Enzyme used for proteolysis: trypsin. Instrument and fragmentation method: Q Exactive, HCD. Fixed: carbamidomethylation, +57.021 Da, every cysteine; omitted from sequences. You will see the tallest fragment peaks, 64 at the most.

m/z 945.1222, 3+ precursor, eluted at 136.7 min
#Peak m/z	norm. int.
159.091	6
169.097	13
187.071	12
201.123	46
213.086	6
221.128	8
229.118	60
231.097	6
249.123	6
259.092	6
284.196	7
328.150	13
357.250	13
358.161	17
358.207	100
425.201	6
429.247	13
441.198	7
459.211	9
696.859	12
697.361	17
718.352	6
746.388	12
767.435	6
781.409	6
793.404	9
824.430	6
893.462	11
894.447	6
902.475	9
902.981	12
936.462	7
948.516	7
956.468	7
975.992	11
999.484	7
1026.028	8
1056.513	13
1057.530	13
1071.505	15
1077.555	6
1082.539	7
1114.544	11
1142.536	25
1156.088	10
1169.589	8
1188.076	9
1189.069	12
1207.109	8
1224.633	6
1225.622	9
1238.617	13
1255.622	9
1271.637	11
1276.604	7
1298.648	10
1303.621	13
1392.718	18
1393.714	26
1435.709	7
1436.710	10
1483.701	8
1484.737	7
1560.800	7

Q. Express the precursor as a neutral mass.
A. With 1.00728 as the proton mass, (m/z − 1.00728) × 3 = 2832.345 Da.

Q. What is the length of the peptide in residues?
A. A total of 25 residues.

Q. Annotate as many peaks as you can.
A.
* 358.207 = y4
* 229.118 = b2
* 201.123 = a2
* 358.161 = b3
* 169.097 = internal-AP
* 1057.530 = y19^2
* 429.247 = y5
* 1056.513 = y10
* 1238.617 = y22^2
* 902.981 = y17^2 isotope
* 746.388 = y8
* 1114.544 = y20^2
* 893.462 = y9
* 975.992 = y18^2
* 1156.088 = y21-64^2
* 1436.710 = y13 isotope
* 1298.648 = y12
* 1188.076 = y21^2
* 902.475 = y17^2
* 459.211 = b4
* 1169.589 = y11
* 221.128 = internal-TF-28
* 1082.539 = y20-64^2
* 441.198 = b4-18
* 1435.709 = y13
* 231.097 = internal-ET
* 249.123 = internal-TF
* 213.086 = internal-ET-18
* 718.352 = y13^2
* 259.092 = internal-EE
* 824.430 = y15^2

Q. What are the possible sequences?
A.
- VEETFNYM[+15.9949]GVVLHELYFGM[+15.9949]LAPGGK - 99%
Another precursor seems to contribute: WEKPILIDADGINNLADYGDYTPLK/3 at m/z 945.48, with y3 357.250, y7 793.404, y8 956.468, y10 1142.536, y11 1255.622, y13 1483.701